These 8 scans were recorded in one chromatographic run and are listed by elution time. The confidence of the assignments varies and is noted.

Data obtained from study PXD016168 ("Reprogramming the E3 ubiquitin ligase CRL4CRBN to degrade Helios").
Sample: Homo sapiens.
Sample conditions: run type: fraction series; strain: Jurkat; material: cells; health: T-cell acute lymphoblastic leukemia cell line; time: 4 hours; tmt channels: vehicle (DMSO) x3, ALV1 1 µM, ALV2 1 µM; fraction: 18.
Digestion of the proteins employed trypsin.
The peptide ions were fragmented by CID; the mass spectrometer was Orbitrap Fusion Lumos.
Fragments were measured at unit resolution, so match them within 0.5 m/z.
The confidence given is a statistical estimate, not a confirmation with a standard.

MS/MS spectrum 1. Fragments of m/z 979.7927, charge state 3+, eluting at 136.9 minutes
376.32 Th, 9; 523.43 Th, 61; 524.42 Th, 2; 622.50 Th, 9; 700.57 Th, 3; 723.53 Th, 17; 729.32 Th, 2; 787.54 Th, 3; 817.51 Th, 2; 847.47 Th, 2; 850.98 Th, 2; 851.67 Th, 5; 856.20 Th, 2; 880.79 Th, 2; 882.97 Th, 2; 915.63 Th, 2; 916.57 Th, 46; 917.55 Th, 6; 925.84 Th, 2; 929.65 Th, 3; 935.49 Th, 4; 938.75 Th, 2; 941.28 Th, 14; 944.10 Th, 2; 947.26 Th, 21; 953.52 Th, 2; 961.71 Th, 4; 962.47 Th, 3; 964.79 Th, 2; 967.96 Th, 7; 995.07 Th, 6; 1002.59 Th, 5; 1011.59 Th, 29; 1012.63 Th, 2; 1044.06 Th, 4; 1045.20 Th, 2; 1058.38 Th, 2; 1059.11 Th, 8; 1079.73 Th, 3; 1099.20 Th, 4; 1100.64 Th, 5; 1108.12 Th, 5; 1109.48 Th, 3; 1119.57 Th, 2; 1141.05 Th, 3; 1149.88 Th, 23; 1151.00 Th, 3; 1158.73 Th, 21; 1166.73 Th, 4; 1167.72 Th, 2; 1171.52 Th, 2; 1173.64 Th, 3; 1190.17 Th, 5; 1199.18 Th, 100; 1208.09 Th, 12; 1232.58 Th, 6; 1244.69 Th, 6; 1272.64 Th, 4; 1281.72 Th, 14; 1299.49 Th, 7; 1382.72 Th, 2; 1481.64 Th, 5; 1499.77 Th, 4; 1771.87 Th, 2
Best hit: [TMT6plex]-VEQNSEPC[Carbamidomethyl]AGS[Phospho]SSESDLQTVFK[TMT6plex]
Assignment confidence: tentative, 55%
Could also be: [TMT6plex]-VEQNSEPC[Carbamidomethyl]AGSS[Phospho]SESDLQTVFK[TMT6plex], tentative, 40%
The site of the modification is ambiguous.
Annotated peaks (first sequence): 376.32 y1, 523.43 y2, 622.50 y3, 723.53 y4, 851.67 y5, 1079.73 y7, 1166.73 y8, 1011.59 y16^2, 700.57 b4, 787.54 b5, 916.57 b6, 1173.64 b8, 1244.69 b9, 1771.87 b14, 1044.06 b17^2, 1108.12 b18^2, 1158.73 b19^2, 1208.09 b20^2, 1281.72 b21^2, 1002.59 y16-H2O^2, 995.07 b17-H3PO4^2, 1059.11 b18-H3PO4^2, 1099.20 b18-H2O^2, 1109.48 b19-H3PO4^2, 1199.18 b20-H2O^2, 1272.64 b21-H2O^2, 947.26 precursor-H3PO4^3, 524.42 y2+i, 917.55 b6+i, 1167.72 y8+i

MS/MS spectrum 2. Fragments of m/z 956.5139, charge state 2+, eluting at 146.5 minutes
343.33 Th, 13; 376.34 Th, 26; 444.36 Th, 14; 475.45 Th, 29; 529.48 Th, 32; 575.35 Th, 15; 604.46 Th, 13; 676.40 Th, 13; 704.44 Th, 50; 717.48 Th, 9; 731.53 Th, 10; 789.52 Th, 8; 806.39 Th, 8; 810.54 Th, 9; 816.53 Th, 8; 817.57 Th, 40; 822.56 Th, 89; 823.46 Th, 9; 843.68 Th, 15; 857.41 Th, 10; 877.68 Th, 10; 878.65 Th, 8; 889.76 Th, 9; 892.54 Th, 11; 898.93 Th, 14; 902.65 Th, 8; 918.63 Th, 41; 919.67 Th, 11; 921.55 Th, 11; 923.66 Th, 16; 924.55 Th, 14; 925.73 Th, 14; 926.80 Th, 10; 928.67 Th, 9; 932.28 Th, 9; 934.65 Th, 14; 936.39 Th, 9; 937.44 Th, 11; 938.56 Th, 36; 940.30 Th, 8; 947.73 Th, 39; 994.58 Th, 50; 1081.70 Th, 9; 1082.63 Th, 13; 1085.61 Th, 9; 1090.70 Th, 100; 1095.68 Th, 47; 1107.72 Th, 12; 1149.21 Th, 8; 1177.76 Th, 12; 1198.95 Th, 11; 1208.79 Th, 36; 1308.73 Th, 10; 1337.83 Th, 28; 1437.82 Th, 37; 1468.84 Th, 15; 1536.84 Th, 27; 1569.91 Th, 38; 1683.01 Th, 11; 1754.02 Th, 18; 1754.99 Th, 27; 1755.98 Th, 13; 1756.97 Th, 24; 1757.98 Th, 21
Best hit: [TMT6plex]-LTMELTGDSMEVK[TMT6plex]
Assignment confidence: confident, 99%
Modifications: a TMT 6/10/11-plex tag on the N-terminus and a TMT 6/10/11-plex tag on K13 | Chemical formula: C76[13C]8H144N16[15N]2O27S2 | Cleavages seen: 12 of 12
Annotated peaks: 376.34 y1, 475.45 y2, 604.46 y3, 822.56 y5, 937.44 y6, 994.58 y7, 1095.68 y8, 1208.79 y9, 1337.83 y10, 1468.84 y11, 1569.91 y12, 343.33 b1, 444.36 b2, 575.35 b3, 704.44 b4, 817.57 b5, 918.63 b6, 1090.70 b8, 1177.76 b9, 1308.73 b10, 1437.82 b11, 1536.84 b12, 717.48 y4-H2O, 676.40 a4, 789.52 a5, 947.73 precursor-H2O^2, 823.46 y5+i, 919.67 b6+i

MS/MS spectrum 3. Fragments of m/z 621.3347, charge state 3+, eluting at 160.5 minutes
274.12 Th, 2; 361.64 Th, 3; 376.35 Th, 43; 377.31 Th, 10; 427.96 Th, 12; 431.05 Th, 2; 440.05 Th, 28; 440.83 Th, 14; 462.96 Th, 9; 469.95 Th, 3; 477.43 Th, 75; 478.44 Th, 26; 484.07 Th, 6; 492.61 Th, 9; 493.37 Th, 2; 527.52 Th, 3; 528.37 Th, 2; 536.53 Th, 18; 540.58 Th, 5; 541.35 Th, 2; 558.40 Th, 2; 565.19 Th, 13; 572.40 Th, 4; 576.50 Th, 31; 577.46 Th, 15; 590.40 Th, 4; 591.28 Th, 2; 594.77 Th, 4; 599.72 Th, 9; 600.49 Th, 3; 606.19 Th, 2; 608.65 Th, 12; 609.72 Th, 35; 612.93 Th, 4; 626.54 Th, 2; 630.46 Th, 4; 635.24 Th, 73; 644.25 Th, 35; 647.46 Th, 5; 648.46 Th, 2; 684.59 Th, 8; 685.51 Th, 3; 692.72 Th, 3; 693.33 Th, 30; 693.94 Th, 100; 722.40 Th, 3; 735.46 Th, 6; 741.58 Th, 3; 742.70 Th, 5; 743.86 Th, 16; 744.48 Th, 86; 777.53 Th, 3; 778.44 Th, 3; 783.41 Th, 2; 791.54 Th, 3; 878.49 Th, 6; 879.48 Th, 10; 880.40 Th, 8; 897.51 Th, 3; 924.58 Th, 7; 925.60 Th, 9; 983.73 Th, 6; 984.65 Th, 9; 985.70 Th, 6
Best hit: [TMT6plex]-NDFGNFFGSAVTK[TMT6plex]
Assignment confidence: confident, 99%
Modifications: a TMT 6/10/11-plex tag on the N-terminus and a TMT 6/10/11-plex tag on K13 | Chemical formula: C80[13C]8H130N18[15N]2O24 | Cleavages seen: 8 of 12
Annotated peaks: 376.35 y1, 477.43 y2, 576.50 y3, 647.46 y4, 791.54 y6, 469.95 y7^2, 777.53 b5, 924.58 b6, 462.96 b6^2, 536.53 b7^2, 565.19 b8^2, 608.65 b9^2, 644.25 b10^2, 743.86 b12^2, 630.46 y4-NH3, 693.33 b11^2 or y11-H2O^2, 377.31 y1+i, 478.44 y2+i, 577.46 y3+i, 648.46 y4+i

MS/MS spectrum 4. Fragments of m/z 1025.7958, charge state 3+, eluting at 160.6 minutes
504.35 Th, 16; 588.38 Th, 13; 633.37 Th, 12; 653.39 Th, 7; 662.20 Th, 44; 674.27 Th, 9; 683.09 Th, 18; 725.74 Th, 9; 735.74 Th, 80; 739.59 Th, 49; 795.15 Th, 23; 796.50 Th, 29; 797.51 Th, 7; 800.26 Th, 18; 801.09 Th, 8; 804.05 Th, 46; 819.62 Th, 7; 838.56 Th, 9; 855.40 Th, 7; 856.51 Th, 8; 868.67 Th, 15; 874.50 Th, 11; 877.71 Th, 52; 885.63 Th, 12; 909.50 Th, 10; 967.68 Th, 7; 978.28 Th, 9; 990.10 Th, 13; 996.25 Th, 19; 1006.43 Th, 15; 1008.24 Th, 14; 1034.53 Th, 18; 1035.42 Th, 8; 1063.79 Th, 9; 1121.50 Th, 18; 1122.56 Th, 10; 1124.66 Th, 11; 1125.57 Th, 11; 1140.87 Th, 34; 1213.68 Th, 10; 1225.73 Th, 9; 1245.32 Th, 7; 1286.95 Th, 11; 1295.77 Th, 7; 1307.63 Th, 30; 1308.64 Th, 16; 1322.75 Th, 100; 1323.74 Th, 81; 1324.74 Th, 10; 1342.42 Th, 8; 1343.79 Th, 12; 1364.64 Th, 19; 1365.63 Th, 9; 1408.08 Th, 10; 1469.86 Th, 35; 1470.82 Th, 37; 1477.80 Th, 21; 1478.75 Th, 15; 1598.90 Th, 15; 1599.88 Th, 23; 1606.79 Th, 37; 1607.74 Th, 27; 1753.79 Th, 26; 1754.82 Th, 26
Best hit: [TMT6plex]-NDEN[Deamidated]GNC[Carbamidomethyl]SGEGIEFPTTNLYELESR
Assignment confidence: leaning, 75%
Could also be: [TMT6plex]-NDENGN[Deamidated]C[Carbamidomethyl]SGEGIEFPTTNLYELESR, doubtful, 20%
The site of the modification is ambiguous.
Annotated peaks (first sequence): 504.35 y4, 633.37 y5, 796.50 y6, 909.50 y7, 1124.66 y9, 1225.73 y10, 1322.75 y11, 662.20 y11^2, 1469.86 y12, 735.74 y12^2, 1598.90 y13, 800.26 y13^2, 978.28 y17^2, 588.38 b3, 874.50 b6, 1034.53 b7, 1121.50 b8, 1307.63 b10, 1364.64 b11, 1477.80 b12, 739.59 b12^2, 1606.79 b13, 804.05 b13^2, 1753.79 b14, 877.71 b14^2, 1140.87 b19^2, 1286.95 b21^2, 1408.08 b23^2, 795.15 b13-H2O^2, 868.67 b14-H2O^2, 967.68 b16-H2O^2, 797.51 y6+i, 1035.42 b7+i, 1122.56 b8+i, 1308.64 b10+i, 1323.74 y11+i, 1365.63 b11+i, 1470.82 y12+i, 1478.75 b12+i, 1607.74 b13+i, 1754.82 b14+i

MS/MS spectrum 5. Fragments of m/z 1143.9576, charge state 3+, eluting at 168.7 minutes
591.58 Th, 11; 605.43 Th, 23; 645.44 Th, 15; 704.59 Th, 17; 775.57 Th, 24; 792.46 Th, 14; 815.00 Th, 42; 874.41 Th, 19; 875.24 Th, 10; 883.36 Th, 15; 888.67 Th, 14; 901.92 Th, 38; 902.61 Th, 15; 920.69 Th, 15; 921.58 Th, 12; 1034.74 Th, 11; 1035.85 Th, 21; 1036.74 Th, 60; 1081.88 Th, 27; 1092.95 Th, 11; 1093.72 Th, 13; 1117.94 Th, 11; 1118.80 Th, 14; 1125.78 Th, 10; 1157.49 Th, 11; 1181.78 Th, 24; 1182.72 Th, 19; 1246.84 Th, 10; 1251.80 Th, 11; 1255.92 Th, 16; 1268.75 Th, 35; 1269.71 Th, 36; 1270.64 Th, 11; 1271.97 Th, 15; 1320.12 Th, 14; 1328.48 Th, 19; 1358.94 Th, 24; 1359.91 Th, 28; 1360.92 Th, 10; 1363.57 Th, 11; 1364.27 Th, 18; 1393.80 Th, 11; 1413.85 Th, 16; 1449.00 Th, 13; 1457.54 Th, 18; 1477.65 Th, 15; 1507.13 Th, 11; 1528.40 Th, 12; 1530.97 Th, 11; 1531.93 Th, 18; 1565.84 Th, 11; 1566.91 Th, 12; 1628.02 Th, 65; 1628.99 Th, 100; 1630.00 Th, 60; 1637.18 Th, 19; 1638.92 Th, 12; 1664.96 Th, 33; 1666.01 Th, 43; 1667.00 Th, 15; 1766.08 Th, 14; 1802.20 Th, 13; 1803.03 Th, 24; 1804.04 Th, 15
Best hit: [TMT6plex]-TSVQFQNFSPTVVHPGDLQTQ[Deamidated]LAVQTK[TMT6plex]
Assignment confidence: tentative, 50%
Could also be: [TMT6plex]-TSVQFQNFSPTVVHPGDLQ[Deamidated]TQLAVQTK[TMT6plex], tentative, 45%
The site of the modification is ambiguous.
Annotated peaks (first sequence): 605.43 y3, 704.59 y4, 775.57 y5, 888.67 y6, 1118.80 y8, 1246.84 y9, 1359.91 y10, 1531.93 y12, 1628.99 y13, 815.00 y13^2, 1766.08 y14, 1081.88 y18^2, 1255.92 y21^2, 1457.54 y24^2, 1507.13 y25^2, 645.44 b4, 792.46 b5, 920.69 b6, 1034.74 b7, 1181.78 b8, 1268.75 b9, 1565.84 b12, 1664.96 b13, 901.92 b14^2, 1092.95 b18^2, 1271.97 b21^2, 1328.48 b22^2, 1477.65 b25^2, 902.61 b6-H2O, 1182.72 b8+i, 1360.92 y10+i, 1566.91 b12+i, 1630.00 y13+i

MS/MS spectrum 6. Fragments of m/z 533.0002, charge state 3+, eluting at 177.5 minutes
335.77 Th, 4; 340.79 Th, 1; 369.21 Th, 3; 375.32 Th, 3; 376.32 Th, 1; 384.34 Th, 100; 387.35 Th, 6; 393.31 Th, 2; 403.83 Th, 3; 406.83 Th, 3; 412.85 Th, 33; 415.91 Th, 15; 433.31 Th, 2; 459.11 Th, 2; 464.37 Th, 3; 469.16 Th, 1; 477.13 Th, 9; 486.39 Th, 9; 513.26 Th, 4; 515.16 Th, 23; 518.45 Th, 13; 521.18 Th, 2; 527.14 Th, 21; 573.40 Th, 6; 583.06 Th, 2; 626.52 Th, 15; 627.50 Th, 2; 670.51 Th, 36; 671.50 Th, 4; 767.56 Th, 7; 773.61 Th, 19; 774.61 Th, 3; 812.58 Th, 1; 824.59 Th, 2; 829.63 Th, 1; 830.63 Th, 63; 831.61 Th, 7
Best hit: [TMT6plex]-GILLFGPPGT[Dehydrated]GK[TMT6plex]
Assignment confidence: fairly confident, 85%
Modifications: a TMT 6/10/11-plex tag on the N-terminus, dehydration on T10 and a TMT 6/10/11-plex tag on K12 | Chemical formula: C71[13C]8H127N15[15N]2O17 | Cleavages seen: 5 of 11
Annotated peaks: 573.40 y4, 670.51 y5, 335.77 y5^2, 767.56 y6, 384.34 y6^2, 824.59 y7, 412.85 y7^2, 486.39 y8^2, 626.52 b4, 773.61 b5, 830.63 b6, 415.91 b6^2, 464.37 b7^2, 375.32 y6-H2O^2, 403.83 y7-H2O^2, 406.83 b6-H2O^2, 527.14 precursor-H2O^3, 627.50 b4+i, 671.50 y5+i, 774.61 b5+i, 831.61 b6+i

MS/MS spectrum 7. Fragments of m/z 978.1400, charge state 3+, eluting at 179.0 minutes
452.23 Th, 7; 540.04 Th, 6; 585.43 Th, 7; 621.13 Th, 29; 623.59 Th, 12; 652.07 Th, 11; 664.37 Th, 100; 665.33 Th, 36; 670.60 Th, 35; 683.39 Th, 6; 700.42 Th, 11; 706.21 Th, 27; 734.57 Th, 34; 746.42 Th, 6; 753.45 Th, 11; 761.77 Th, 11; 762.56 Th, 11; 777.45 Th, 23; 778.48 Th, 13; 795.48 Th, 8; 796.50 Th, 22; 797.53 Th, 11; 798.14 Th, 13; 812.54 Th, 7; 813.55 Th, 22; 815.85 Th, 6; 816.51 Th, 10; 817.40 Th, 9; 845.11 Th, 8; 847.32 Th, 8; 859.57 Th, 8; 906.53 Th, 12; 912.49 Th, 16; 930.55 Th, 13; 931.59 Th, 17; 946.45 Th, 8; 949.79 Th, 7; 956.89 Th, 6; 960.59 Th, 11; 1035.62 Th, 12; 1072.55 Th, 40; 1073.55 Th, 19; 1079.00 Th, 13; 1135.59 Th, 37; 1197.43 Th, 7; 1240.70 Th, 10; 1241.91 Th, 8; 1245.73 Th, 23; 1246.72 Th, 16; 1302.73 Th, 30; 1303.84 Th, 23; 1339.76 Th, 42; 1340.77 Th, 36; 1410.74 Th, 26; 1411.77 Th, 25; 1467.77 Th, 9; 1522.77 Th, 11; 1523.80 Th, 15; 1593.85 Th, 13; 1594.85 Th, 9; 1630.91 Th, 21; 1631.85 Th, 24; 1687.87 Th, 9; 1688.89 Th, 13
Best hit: [TMT6plex]-YIYDQC[Carbamidomethyl]PAVAGYGPIEQ[Deamidated]LPDYNR
Assignment confidence: fairly confident, 85%
Could also be: [TMT6plex]-YIYDQC[Carbamidomethyl]PAVAGYGPIEQLPDYN[Deamidated]R, doubtful, 10%
The site of the modification is ambiguous.
Modifications: a TMT 6/10/11-plex tag on the N-terminus, carbamidomethylation on C6 and deamidation on Q17 | Chemical formula: C130[13C]4H195N30[15N]O41S | Cleavages seen: 14 of 22
Annotated peaks (first sequence): 452.23 y3, 664.37 y5, 777.45 y6, 906.53 y7, 1035.62 y8, 1245.73 y10, 623.59 y10^2, 1302.73 y11, 652.07 y11^2, 1522.77 y13, 761.77 y13^2, 1593.85 y14, 847.32 y15^2, 912.49 b5, 1072.55 b6, 585.43 b7^2, 1240.70 b8, 1339.76 b9, 670.60 b9^2, 1410.74 b10, 1467.77 b11, 734.57 b11^2, 1630.91 b12, 815.85 b12^2, 1687.87 b13, 949.79 b15^2, 1079.00 b17^2, 665.33 y5+i, 778.48 y6+i, 1073.55 b6+i, 1246.72 y10+i, 1303.84 y11+i, 1340.77 b9+i, 1411.77 b10+i, 1594.85 y14+i, 1631.85 b12+i

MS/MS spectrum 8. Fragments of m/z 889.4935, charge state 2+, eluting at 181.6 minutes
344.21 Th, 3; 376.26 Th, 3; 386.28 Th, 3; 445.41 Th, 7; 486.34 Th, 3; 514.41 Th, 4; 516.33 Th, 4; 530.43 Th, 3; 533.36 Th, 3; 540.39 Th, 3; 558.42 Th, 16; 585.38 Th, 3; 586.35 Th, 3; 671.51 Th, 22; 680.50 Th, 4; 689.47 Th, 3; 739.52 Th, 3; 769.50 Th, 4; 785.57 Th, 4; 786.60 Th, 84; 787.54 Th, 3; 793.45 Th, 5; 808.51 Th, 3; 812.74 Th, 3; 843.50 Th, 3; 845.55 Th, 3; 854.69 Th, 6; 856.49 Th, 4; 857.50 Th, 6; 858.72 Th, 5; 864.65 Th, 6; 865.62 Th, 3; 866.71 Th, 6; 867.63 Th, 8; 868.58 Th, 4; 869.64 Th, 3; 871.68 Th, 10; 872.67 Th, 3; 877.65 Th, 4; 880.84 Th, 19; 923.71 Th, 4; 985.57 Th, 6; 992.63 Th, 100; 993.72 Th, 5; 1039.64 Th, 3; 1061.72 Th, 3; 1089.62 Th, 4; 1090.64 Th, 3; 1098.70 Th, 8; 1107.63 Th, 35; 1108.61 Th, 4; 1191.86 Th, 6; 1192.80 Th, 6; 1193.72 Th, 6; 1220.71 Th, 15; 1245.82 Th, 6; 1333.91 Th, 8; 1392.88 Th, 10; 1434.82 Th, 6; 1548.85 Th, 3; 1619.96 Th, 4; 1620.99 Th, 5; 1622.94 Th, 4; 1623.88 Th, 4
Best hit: [TMT6plex]-NTLLN[Deamidated]GAAIFFPNR
Assignment confidence: confident, 99%
Modifications: a TMT 6/10/11-plex tag on the N-terminus and deamidation on N5 | Chemical formula: C79[13C]4H129N20[15N]O22 | Cleavages seen: 11 of 13
Annotated peaks: 386.28 y3, 533.36 y4, 680.50 y5, 793.45 y6, 864.65 y7, 992.63 y9, 1107.63 y10, 1220.71 y11, 1333.91 y12, 1434.82 y13, 344.21 b1, 445.41 b2, 558.42 b3, 671.51 b4, 786.60 b5, 843.50 b6, 985.57 b8, 1098.70 b9, 1245.82 b10, 1392.88 b11, 516.33 y4-NH3, 1089.62 y10-H2O, 540.39 b3-H2O, 769.50 b5-NH3, 530.43 a3, 880.84 precursor-H2O^2, 787.54 b5+i, 865.62 y7+i, 993.72 y9+i, 1108.61 y10+i